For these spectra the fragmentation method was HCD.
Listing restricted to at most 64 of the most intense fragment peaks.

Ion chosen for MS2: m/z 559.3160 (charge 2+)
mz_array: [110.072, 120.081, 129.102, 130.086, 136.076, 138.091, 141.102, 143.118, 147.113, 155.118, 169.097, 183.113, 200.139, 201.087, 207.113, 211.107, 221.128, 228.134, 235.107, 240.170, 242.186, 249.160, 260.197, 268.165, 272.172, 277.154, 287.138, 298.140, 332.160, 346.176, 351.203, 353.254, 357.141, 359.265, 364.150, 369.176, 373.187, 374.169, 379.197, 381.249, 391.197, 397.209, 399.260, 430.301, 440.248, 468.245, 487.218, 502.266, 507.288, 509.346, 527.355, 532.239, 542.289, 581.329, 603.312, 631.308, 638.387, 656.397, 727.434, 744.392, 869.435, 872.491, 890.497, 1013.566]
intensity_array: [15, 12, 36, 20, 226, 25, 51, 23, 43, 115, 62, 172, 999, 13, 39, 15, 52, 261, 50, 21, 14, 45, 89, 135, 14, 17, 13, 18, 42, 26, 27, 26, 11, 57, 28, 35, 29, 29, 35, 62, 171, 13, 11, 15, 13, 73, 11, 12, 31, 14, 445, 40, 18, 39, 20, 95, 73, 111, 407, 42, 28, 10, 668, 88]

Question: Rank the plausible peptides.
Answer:
  NLYAEPAVLK (confidence 0.99)

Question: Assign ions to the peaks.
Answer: 200.14: a2, 890.50: y8, 527.36: y5, 727.43: y7, 228.13: b2, 136.08: imm. Y, 391.20: b3, 268.17: PAV internal, 656.40: y6, 260.20: y2, 638.39: y6-H2O, 381.25: PAVL internal, 169.10: PA internal, 359.27: y3, 141.10: PA-CO internal, 235.11: YA internal, 249.16: LY-CO internal, 147.11: y1, 207.11: YA-CO internal, 129.10: y1-H2O, 369.18: AEPA internal, 373.19: b3-H2O, 374.17: b3-NH3, 364.15: YAE internal, 130.09: y1-NH3, 298.14: AEP internal, 277.15: LY internal, 211.11: b2-NH3, 430.30: y4, 242.19: y2-H2O, 201.09: AE internal, 397.21: EPAV internal, 872.49: y8-H2O

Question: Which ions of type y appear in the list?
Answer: y1, y2, y3, y4, y5, y6, y7 and y8.

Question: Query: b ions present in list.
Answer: b2 and b3.

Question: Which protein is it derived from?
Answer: Ribose-phosphate pyrophosphokinase 1 (PRPS1, P60891), residues 144 to 153.